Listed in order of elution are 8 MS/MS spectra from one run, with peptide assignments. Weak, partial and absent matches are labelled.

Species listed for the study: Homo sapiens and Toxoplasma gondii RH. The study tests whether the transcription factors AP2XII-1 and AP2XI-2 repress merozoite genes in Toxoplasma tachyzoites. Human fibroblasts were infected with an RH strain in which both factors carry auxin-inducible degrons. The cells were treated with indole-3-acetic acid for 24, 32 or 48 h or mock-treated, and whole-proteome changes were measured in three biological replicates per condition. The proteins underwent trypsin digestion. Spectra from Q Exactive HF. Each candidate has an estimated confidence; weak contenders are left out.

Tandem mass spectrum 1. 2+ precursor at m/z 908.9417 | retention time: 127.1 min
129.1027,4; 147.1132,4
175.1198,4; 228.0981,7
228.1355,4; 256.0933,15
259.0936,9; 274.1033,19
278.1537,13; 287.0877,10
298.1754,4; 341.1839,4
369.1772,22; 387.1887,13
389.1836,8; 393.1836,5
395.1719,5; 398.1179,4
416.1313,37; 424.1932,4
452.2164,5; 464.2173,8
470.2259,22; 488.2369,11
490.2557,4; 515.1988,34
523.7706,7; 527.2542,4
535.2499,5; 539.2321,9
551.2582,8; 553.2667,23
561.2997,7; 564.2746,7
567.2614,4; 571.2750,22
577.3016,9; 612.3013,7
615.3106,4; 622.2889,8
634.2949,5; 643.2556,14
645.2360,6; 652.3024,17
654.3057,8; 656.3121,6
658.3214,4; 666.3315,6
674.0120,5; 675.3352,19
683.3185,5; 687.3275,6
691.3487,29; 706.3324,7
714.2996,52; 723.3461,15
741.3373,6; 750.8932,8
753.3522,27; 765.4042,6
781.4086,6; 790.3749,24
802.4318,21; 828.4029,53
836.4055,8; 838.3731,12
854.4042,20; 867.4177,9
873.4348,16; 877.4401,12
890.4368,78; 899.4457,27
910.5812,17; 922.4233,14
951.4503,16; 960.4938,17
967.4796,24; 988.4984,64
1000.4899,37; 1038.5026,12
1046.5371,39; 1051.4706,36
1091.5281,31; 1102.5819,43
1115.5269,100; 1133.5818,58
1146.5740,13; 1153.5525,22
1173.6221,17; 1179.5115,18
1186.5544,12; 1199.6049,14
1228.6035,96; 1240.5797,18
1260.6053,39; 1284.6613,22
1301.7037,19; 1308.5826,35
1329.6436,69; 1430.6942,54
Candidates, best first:
  (fo)-SGTLTTLDTAHNIADMK | likely
  S(fo)GTLTTLDTAHNIADMK | long shot
Assignments (top candidate):
y1-H2O 129.10
y1 147.11
b3-H2O 256.09
b3 274.10
y2 278.15
b4-H2O 369.18
b4 387.19
y3 393.18
internal TAHN 424.19
y4 464.22
b5-H2O 470.23
b5 488.24
b6-H2O 571.28
y5 577.30
y6 691.35
y7 828.40
y8 899.45
y9 1000.49
y10 1115.53
y11 1228.60
b12 1240.58
y12 1329.64
y13 1430.69

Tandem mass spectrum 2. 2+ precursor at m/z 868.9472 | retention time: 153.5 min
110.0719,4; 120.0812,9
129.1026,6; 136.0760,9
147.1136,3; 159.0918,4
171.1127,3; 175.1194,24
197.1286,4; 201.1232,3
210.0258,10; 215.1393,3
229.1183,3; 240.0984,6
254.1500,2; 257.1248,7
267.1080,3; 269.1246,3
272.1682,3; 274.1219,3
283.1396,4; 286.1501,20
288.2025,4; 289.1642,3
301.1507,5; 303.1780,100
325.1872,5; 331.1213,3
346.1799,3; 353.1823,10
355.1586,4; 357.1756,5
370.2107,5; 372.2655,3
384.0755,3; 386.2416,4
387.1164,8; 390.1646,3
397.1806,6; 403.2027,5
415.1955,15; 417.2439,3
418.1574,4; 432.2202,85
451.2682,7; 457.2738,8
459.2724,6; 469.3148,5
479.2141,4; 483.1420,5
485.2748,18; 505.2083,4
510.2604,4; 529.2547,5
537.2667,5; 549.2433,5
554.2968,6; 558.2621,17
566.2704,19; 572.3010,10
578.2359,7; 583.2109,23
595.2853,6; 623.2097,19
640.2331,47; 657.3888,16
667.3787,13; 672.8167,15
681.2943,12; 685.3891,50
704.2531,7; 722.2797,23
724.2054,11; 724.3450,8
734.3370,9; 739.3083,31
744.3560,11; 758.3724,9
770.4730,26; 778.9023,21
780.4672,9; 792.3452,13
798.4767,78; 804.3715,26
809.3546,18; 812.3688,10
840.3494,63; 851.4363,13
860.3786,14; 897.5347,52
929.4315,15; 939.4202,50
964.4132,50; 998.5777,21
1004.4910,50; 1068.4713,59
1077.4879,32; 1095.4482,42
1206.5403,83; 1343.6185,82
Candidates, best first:
  KGDLASLIVTVGC(triox)EQR | very likely
Elemental formula: C71H125N21O27S
Calculated monoisotopic mass: 1735.8774 Da
Matched intensity: 49%
Bond coverage: 12 of 15
Order not fixed by the main ion series: K1-D3, L4-A5
Assignments:
y1 175.12
internal SL 201.12
internal DL 229.12
b3-H2O 283.14
y2-NH3 286.15
b3 301.15
y2 303.18
internal GDLA 357.18
y3-NH3 415.20
y3 432.22
a5 457.27
b5 485.27
b6-H2O 554.30
b6 572.30
y4 583.21
y5-NH3 623.21
y5 640.23
a7 657.39
b7-H2O 667.38
b7 685.39
y6-NH3 722.28
y6 739.31
a8 770.47
b8-H2O 780.47
b8 798.48
y7 840.35
b9 897.53
y8 939.42
b10 998.58

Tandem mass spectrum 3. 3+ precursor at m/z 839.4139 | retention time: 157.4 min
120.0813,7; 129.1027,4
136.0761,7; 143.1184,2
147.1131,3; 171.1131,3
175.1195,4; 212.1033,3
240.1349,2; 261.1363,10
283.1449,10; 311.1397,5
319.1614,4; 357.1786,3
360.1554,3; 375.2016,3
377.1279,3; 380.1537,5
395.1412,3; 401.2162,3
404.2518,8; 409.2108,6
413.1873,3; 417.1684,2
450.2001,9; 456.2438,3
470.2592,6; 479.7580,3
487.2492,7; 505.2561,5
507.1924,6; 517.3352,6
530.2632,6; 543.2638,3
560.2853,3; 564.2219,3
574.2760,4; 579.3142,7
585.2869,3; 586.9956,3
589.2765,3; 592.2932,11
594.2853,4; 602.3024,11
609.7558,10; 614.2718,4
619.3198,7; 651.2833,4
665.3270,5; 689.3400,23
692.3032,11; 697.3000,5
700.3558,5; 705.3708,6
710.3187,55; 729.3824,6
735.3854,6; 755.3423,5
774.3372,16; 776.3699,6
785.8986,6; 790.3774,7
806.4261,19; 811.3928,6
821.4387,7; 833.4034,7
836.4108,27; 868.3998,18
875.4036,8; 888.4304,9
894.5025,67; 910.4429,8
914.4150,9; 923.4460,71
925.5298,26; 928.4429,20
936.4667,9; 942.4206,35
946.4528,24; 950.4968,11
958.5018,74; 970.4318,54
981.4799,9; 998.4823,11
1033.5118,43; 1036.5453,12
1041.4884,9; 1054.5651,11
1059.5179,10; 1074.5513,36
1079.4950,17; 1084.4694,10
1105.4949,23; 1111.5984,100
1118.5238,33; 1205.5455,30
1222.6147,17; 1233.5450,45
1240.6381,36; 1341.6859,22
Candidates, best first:
  APSSALSSSSALSSSSALSFSPAC(cam)VR selected as M+2 | very likely
Elemental formula: C104H172N30O40S
Calculated monoisotopic mass: 2513.2068 Da
Matched intensity: 17%
Bond coverage: 9 of 25
Order not fixed by the main ion series: A1-S10, S13-L18, A23-V25
Assignments:
imm. F 120.08
y1 175.12
y4-H2O 487.25
y4 505.26
y5-NH3 585.29
y11-NH3++ 589.28
y5 602.30
y6 689.34
y15-NH3++ 776.37
y16-H2O++ 811.39
y7 836.41
b10 875.40
y8 923.45
b11-H2O 928.44
b11 946.45
b12 1059.52

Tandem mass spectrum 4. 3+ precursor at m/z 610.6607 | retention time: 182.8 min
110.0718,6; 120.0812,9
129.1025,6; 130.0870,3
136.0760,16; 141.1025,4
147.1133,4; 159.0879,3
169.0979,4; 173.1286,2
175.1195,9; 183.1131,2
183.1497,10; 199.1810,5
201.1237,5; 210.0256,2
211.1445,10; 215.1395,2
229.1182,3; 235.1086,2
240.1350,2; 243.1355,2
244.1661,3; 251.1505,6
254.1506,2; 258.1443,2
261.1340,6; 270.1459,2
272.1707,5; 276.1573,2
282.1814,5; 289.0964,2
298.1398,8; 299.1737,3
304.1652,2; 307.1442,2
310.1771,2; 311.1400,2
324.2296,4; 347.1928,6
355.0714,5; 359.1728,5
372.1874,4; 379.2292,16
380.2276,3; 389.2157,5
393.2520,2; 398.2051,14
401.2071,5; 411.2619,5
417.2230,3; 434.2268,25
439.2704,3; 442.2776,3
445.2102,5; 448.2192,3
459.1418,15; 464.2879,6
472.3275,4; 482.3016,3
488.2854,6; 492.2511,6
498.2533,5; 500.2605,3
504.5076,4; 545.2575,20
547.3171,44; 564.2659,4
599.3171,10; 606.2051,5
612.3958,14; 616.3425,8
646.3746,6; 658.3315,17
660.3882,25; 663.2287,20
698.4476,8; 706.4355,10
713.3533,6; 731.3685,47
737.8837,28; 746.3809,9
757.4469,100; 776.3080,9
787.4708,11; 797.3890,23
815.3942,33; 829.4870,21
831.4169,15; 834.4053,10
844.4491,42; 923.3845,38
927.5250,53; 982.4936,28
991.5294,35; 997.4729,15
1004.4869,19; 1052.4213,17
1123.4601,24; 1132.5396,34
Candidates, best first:
  LGQVSIVGAC(cam)LDQVVDR selected as M+1 | near certain
Elemental formula: C77H133N23O26S
Calculated monoisotopic mass: 1827.9513 Da
Matched intensity: 17%
Bond coverage: 9 of 16
Order not fixed by the main ion series: L1-Q3, V4-V7, G8-A9, V15-D16
Assignments:
y1 175.12
b3 299.17
y3-NH3 372.19
b4-H2O 380.23
y3 389.22
y4 488.29
y5-NH3 599.32
y5 616.34
y6-H2O 713.35
y6 731.37
y7 844.45
y8 1004.49
y10 1132.54

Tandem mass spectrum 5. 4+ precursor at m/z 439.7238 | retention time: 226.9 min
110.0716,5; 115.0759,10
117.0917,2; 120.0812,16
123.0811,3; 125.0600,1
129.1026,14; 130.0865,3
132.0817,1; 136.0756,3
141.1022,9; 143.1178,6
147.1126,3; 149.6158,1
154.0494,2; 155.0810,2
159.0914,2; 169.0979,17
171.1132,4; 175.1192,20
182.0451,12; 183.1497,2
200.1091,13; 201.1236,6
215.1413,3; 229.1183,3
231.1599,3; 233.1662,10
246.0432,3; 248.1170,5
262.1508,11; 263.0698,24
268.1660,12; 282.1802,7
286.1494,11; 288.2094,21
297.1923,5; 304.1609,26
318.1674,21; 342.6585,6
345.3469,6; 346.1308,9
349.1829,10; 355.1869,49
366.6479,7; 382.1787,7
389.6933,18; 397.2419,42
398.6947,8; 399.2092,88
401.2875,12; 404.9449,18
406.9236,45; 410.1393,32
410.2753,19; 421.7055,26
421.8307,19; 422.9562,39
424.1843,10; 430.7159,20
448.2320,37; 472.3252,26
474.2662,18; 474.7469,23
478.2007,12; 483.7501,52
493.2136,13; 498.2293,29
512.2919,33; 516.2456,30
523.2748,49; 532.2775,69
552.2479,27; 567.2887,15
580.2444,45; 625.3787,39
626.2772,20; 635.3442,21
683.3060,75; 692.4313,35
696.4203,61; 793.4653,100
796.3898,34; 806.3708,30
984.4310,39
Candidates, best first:
  DM(ox)FIGLPAVIGGAGIER with an aluminium ion in place of three protons (+23.958 Da) (unlocalised) | very likely
Assignments:
imm. F 120.08
y1 175.12
b2 263.07
internal GLP 268.17
internal LPA 282.18
y8-H2O++ 389.69
y8++ 398.69
b3 410.14
y9++ 448.23
y10-H2O++ 474.75
y10++ 483.75
y4 498.23
b5-CH4SO 516.25
y11-H2O++ 523.27
y11++ 532.28
a5 552.25
b5 580.24
y7 683.31
y8 796.39

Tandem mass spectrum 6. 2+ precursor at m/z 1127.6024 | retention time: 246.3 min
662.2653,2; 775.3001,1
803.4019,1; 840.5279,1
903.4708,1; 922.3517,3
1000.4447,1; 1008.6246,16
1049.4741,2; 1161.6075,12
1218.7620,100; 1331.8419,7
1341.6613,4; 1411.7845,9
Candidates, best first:
  ATEASSDMEIPIPAPVVVAVTR selected as M+1 | toss-up
Assignments:
b7 662.27
b8-H2O 775.30
y8 840.53
b9 922.35
y10 1008.62
y12 1218.76
y13 1331.84

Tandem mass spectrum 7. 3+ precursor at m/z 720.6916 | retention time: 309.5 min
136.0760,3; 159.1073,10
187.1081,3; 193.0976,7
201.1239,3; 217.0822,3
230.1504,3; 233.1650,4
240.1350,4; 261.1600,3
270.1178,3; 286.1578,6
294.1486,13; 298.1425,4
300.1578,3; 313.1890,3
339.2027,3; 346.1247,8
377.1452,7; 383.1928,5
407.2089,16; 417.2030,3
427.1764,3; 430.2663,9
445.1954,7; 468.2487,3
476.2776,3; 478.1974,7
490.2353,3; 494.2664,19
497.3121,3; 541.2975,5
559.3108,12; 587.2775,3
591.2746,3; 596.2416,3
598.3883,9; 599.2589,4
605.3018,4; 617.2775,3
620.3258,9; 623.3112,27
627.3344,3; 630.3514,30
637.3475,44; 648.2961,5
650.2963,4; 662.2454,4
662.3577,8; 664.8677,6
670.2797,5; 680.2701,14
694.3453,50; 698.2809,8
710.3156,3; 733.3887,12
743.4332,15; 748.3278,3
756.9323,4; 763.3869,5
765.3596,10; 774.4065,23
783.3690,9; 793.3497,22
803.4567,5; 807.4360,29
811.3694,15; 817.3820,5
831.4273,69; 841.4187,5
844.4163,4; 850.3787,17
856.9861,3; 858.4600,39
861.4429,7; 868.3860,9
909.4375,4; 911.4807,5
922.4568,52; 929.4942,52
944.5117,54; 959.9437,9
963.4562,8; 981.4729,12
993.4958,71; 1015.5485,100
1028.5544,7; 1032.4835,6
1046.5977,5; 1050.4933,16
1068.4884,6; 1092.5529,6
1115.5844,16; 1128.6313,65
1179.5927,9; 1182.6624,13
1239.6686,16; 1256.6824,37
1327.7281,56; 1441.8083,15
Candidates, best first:
  GYTSW(diox)AIGLSVADLAESIM(ox)K | likely
Assignments:
imm. Y 136.08
a2 193.10
y2-CH4SO 230.15
y2 294.15
internal ADL 300.16
internal SW(diox)A 377.15
y4-CH4SO 430.27
internal TSW(diox)A 478.20
y4 494.27
y5-CH4SO 559.31
y5-H2O 605.30
y5 623.31
y6-CH4SO 630.35
b6-H2O 680.27
y6 694.35
b6 698.28
y7-CH4SO 743.43
a7 783.37
b7-H2O 793.35
y7 807.44
b7 811.37
b8-H2O 850.38
y8-CH4SO 858.46
b8 868.39
y8 922.46
y9-CH4SO 929.49
b9-H2O 963.46
b9 981.47
y9 993.50
b10-H2O 1050.49
y10 1092.55
y11 1179.59

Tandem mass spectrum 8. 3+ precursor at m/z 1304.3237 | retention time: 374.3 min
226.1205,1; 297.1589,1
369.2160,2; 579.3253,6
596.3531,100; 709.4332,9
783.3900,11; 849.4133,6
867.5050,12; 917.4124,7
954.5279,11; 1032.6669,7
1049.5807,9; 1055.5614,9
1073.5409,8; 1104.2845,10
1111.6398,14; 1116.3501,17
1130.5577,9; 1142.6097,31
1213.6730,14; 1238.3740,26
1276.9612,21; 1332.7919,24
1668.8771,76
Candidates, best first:
  SVDGVTELTDLLSC(cam)SFSDTVLPSALSASTSSALPPNLR selected as M+3 | toss-up
Assignments:
y5-NH3 579.33
y5 596.35
y6 709.43
b8-H2O 783.39
y8 867.51
y9 954.53
b11 1130.56
y11 1142.61
y12 1213.67
y17 1668.88